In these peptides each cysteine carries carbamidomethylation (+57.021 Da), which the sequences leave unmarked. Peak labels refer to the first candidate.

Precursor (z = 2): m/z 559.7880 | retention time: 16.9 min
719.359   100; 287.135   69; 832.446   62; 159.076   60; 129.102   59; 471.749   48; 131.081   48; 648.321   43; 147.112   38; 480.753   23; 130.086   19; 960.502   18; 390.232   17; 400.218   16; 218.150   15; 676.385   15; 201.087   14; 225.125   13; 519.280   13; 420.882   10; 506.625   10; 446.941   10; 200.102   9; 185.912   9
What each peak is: 147.112: y1, 218.150: y2, 390.232: y4, 519.280: y5, 648.321: y6, 719.359: y7, 832.446: y8, 960.502: y9, 480.753: y9^2+, 159.076: b2, 287.135: b3, 400.218: b4, 129.102: y1-H2O, 130.086: y1-NH3, 471.749: y9-H2O^2+, 131.081: a2, 200.102: internal AQ, 201.087: internal AE
Shortlist:
#1 SAQLAEETAAK (confidence 99%)
Mods: none; Calculated mass: 1117.5615 Da; Mass error: -0.1 ppm; Explained intensity: 91%; Bonds covered: 8 of 10; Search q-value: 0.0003; Source protein: Myosin-2 heavy chain (mhcA, P08799); Location: 1212-1222; Protein's organism: Dictyostelium discoideum; Measured neutral mass: 1117.561 Da; Order taken from the database: S1-A2, T8-A9

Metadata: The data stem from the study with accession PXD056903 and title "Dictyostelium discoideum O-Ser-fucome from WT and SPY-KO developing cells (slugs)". Sample organism: Dictyostelium discoideum. Recorded for this sample: strain: AX3; genotype: wild type; treatment: immunoprecipitation with anti-O-Ser-fucose antibody; extract: anti-FOS immunoprecipitate. Enzyme: trypsin. Spectra were recorded on Q Exactive Plus using HCD fragmentation.